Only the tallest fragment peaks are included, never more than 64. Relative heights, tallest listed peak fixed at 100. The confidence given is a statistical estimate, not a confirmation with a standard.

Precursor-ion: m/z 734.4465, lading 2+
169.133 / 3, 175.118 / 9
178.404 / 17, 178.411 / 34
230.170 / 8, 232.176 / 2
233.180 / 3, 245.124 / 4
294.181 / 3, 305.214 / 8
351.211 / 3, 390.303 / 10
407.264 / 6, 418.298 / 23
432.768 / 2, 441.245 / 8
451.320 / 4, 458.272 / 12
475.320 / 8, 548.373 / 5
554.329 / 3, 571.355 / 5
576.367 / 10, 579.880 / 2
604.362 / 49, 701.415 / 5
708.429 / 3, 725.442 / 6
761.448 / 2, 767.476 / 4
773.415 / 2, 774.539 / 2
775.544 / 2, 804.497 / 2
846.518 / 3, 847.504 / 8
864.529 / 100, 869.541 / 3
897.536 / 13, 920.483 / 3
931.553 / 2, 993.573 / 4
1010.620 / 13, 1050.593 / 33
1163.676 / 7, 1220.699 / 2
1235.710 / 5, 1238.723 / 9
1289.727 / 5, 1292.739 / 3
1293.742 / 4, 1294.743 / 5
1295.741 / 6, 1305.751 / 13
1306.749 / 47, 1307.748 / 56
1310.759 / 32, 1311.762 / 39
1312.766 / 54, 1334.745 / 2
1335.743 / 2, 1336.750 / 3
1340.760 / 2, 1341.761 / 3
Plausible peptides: {"(+304.21)-LGEPPVLPVSR": "99%"}
Mods: a TMTpro tag on the N-terminus
Theoretical neutral mass: 1466.8782 Da
Share of listed intensity explained: 47%
Backbone bonds with an ion: 7 of 10
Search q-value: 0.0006
Precursor neutral mass: 1466.878 Da
Residues the ladder does not order: P5-V6, P8-S10
Annotation: 175.118 [y1] | 245.124 [y2-17] | 294.181 [internal-PPV] | 305.214 [intact tag] | 390.303 [a1] | 407.264 [internal-PPVL] | 418.298 [b1] | 432.768 [y8^2] | 441.245 [y4-17] | 458.272 [y4] | 475.320 [b2] | 554.329 [y5-17] | 571.355 [y5] | 576.367 [a3] | 604.362 [b3] | 701.415 [b4] | 725.442 [precursor-18^2] | 767.476 [y7] | 846.518 [y8-18] | 847.504 [y8-17] | 864.529 [y8] | 869.541 [a6] | 897.536 [b6] | 993.573 [y9] | 1010.620 [b7] | 1050.593 [y10]

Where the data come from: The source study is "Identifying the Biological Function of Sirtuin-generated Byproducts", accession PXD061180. The biological source of the sample is Homo sapiens. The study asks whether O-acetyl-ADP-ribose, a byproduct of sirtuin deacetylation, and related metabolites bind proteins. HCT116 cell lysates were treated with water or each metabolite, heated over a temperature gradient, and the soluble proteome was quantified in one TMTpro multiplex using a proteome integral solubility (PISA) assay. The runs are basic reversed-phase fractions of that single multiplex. The peptides result from digestion with trypsin. These are HCD spectra acquired on Orbitrap Fusion Lumos.